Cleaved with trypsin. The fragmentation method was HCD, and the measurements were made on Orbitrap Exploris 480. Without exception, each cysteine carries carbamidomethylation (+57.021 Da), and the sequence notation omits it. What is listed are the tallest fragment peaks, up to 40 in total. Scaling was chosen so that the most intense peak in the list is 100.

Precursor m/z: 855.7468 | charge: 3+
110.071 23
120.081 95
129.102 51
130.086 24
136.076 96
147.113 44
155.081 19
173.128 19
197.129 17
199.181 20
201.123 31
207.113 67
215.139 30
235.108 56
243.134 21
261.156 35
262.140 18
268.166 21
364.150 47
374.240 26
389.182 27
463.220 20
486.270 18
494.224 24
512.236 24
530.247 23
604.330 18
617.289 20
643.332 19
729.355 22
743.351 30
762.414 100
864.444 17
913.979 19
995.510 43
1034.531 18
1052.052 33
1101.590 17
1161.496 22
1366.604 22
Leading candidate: ELETGIPGLFAAGDCSGQPYQLNK
Certainty: strong
Elemental formula: C112H173N29O38S | Theoretical neutral mass: 2564.2217 Da | Mass error: -1.2 ppm | Explained intensity: 55% | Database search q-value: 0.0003 | Precursor neutral mass: 2564.219 Da
Ion assignments:
110.071 23 unknown
120.081 95 imm. F
129.102 51 y1-18
130.086 24 y1-17
136.076 96 imm. Y
147.113 44 y1
155.081 19 int. PG
173.128 19 unknown
197.129 17 unknown
199.181 20 unknown
201.123 31 unknown
207.113 67 unknown
215.139 30 a2
235.108 56 unknown
243.134 21 b2
261.156 35 y2
262.140 18 unknown
268.166 21 int. GIP
364.150 47 unknown
374.240 26 y3
389.182 27 int. QPY
463.220 20 unknown
486.270 18 int. PGLFA
494.224 24 unknown
512.236 24 b5-18
530.247 23 b5
604.330 18 unknown
617.289 20 unknown
643.332 19 b6
729.355 22 unknown
743.351 30 unknown
762.414 100 y6
864.444 17 unknown
913.979 19 unknown
995.510 43 unknown
1034.531 18 y9
1052.052 33 unknown
1101.590 17 unknown
1161.496 22 unknown
1366.604 22 y12